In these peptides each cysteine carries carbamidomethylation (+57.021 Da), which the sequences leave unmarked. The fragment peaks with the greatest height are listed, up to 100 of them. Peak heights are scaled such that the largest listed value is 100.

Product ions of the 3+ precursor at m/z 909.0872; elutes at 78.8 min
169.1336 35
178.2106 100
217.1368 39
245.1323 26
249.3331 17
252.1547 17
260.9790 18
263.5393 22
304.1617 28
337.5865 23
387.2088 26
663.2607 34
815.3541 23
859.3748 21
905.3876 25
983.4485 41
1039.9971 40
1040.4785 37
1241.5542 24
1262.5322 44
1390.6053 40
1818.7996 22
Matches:
- LMAAMEIFTAQQQEDIK(gg)DEDER 0.99
Molecular formula: C113H181N31O43S2
Monoisotopic mass: 2724.2371 Da
Precursor error: +1.0 ppm
Matched intensity: 58%
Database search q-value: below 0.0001
Source protein: FAS-associated factor 1 (FAF1, Q9UNN5)
Position in protein: 480-501
Protein's organism: Homo sapiens
Order not shown by the fragments: L1-M2, M5-E6, A10-Q12, E14-I16, D18-D20, E21-R22
Peaks accounted for:
  1262.5322 y9
  983.4485 y15^2
  1390.6053 y10
  1039.9971 y16^2
  217.1368 a2
  663.2607 y5
  304.1617 y2
  387.2088 b4
  245.1323 b2
  905.3876 y6
  815.3541 y12-NH3^2
  1818.7996 y14
  859.3748 y13^2

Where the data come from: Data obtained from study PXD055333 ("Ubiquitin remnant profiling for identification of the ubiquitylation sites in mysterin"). The sample comes from Homo sapiens. Experimental condition: strain: HEK293T; material: cells; extract: K-ε-GG ubiquitin remnant peptide enrichment. Cleaved with trypsin. Spectra were acquired by HCD fragmentation; the instrument was Orbitrap Fusion Lumos.